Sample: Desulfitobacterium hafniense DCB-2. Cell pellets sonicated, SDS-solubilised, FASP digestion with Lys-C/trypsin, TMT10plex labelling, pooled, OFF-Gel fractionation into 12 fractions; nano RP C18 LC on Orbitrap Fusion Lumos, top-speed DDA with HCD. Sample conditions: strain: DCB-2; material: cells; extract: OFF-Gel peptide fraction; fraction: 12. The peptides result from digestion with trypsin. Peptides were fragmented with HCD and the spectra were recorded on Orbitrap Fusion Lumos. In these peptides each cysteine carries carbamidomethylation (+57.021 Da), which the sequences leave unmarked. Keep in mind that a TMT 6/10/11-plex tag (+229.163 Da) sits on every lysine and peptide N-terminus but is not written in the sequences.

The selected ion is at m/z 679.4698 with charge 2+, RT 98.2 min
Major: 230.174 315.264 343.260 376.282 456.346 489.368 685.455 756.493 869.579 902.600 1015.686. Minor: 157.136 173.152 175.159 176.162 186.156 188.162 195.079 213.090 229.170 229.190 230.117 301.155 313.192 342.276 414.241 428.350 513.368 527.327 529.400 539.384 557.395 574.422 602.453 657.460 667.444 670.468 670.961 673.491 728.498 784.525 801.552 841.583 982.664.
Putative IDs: {"IITQAILK": "99%"}
Mods: only the fixed ones
Chemical formula: C58[13C]8H118N12[15N]2O15
Precursor error: +10.3 ppm
Bonds covered: 7 of 7
From protein: Electron transfer flavoprotein small subunit (Dhaf_2776, B8FX81)
Cleavage: one end was not made by the enzyme
Order taken from the database: none
Peak labels: 230.117 = internal-TQ, 230.174 = whole tag, 301.155 = internal-TQA, 313.192 = internal-QAI, 315.264 = a1, 343.260 = b1, 376.282 = y1, 414.241 = internal-ITQA, 428.350 = a2, 456.346 = b2, 489.368 = y2, 529.400 = a3, 539.384 = b3-H2O, 557.395 = b3, 602.453 = y3, 657.460 = a4, 667.444 = b4-H2O, 670.468 = prec-H2O++, 670.961 = prec-NH3++, 673.491 = y4, 685.455 = b4, 728.498 = a5, 756.493 = b5, 784.525 = y5-NH3, 801.552 = y5, 841.583 = a6, 869.579 = b6, 902.600 = y6, 982.664 = b7, 1015.686 = y7